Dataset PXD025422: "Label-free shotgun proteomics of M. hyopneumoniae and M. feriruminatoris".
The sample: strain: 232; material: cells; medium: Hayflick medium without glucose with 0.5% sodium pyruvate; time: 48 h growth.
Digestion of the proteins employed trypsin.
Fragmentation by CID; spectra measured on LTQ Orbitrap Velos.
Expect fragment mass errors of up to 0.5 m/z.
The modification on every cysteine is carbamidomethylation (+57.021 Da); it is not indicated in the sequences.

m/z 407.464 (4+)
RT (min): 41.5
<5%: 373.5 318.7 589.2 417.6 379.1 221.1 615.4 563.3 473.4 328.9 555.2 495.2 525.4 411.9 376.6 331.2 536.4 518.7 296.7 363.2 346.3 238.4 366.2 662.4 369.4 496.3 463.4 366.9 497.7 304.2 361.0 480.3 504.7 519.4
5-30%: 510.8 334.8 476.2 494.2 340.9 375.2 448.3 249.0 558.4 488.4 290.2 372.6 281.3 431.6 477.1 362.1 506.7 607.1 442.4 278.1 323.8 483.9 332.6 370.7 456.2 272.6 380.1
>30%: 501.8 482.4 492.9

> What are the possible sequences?
EHINIGTIGHVDHGK
Probability: 0.99

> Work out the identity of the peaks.
249.0 b2-H2O, 340.9 y3, 375.2 y7²⁺, 380.1 b3, 476.2 b4-H2O, 482.4 y9²⁺, 494.2 b4, 495.2 b4 isotope, 501.8 y10-H2O²⁺, 510.8 y10²⁺, 555.2 y5, 607.1 b5

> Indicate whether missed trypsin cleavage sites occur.
None present.

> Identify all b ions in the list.
b3, b4 and b5.

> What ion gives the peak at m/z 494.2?
The peak at m/z 494.2 is the ion b4, which here means the first 4 residues (EHIN), charge 1+.

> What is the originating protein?
Elongation factor Tu (tuf, Q600B6, Mesomycoplasma hyopneumoniae), residues 17 to 31.